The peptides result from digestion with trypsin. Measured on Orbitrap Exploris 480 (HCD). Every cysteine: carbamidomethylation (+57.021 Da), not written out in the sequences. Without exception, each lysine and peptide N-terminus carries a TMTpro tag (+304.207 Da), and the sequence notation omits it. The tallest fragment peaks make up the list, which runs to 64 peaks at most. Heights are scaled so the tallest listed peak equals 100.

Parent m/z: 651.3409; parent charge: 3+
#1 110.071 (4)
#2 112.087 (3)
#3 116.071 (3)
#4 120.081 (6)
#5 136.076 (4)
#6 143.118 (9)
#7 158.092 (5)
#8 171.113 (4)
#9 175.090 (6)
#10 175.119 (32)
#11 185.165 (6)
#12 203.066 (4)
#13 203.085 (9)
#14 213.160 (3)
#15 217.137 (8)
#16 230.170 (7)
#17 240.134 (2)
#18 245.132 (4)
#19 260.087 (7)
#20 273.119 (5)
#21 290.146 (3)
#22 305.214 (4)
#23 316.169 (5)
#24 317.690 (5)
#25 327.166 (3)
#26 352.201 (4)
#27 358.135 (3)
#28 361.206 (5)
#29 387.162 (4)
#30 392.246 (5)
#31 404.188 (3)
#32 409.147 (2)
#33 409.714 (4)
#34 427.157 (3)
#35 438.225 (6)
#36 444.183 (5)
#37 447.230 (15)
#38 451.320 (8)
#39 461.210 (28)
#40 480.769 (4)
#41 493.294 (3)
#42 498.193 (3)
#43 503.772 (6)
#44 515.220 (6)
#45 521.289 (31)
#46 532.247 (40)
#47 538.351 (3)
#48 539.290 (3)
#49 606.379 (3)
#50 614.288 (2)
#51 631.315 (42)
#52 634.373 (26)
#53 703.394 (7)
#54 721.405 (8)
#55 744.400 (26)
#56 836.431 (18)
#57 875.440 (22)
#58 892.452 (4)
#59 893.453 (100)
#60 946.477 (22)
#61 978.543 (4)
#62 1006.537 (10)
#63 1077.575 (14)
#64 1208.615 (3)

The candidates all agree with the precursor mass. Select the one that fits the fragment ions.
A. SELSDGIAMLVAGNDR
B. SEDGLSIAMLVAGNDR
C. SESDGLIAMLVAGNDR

A - SELSDGIAMLVAGNDR. How many b and y ions does each candidate match? 19 for A, 16 for B and 16 for C.

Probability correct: 99%
Ion assignments:
| m/z | ion |
|---|---|
| 175.119 | y1 |
| 290.146 | y2 |
| 404.188 | y3 |
| 461.210 | y4 |
| 532.247 | y5 |
| 631.315 | y6 |
| 744.400 | y7 |
| 875.440 | y8 |
| 438.225 | y8(2+) |
| 946.477 | y9 |
| 392.246 | b1 |
| 521.289 | b2 |
| 634.373 | b3 |
| 721.405 | b4 |
| 836.431 | b5 |
| 893.453 | b6 |
| 1006.537 | b7 |
| 1077.575 | b8 |
| 1208.615 | b9 |
| 158.092 | y1-NH3 |
| 273.119 | y2-NH3 |
| 387.162 | y3-NH3 |
| 444.183 | y4-NH3 |
| 515.220 | y5-NH3 |
| 614.288 | y6-NH3 |
| 703.394 | b4-H2O |
| 493.294 | a2 |
| 606.379 | a3 |
| 978.543 | a7 |
| 143.118 | internal GI-CO |
| 171.113 | internal GI |
| 175.090 | internal AM-CO |
| 185.165 | internal LV-CO |
| 203.066 | internal SD |
| 203.085 | internal AM |
| 213.160 | internal LV |
| 217.137 | internal ML-CO |
| 245.132 | internal ML |
| 260.087 | internal SDG |
| 316.169 | internal IAM |
| 358.135 | internal AGND |
| 112.087 | immonium R-NH3 |
| 305.214 | tag ion |